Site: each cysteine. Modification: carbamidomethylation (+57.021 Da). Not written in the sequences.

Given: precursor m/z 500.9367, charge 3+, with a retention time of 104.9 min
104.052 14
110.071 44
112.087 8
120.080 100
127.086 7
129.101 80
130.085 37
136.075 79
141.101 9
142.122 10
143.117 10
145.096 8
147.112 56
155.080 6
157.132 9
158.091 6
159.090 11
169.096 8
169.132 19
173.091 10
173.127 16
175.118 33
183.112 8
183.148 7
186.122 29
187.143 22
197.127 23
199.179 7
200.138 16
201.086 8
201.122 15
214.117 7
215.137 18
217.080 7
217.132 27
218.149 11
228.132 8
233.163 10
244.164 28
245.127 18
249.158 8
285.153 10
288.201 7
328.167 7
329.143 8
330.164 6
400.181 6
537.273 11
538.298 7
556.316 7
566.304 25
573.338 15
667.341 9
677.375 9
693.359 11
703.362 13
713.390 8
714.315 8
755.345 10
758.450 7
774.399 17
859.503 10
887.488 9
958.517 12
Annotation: 175.118 -> y1, 566.304 -> y4, 703.362 -> y5, 774.399 -> y6, 887.488 -> y7, 958.517 -> y8, 215.137 -> b2, 158.091 -> y1-NH3, 197.127 -> b2-H2O, 187.143 -> a2, 329.143 -> internal AEQ, 400.181 -> internal AEQA, 110.071 -> imm. H, 112.087 -> imm. R-NH3, 120.080 -> imm. F
Candidates, best first:
* LTAEQALAHPFFR (very high, 99%)
Elemental formula: C70H105N19O18
Monoisotopic mass: 1499.7885 Da
Precursor error: -0.2 ppm
Explained intensity: 32%
Bond coverage: 7 of 12
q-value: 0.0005
Neutral mass: 1499.788 Da
Order not shown by the fragments: L1-T2, A3-Q5, P10-F12

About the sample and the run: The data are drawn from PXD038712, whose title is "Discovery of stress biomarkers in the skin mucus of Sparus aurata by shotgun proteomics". The analysed material came from Sparus aurata. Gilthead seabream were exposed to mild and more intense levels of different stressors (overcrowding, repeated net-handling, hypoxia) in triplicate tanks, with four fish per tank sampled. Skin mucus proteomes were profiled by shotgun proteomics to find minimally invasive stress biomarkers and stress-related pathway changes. Enzyme: trypsin. Spectra from Q Exactive.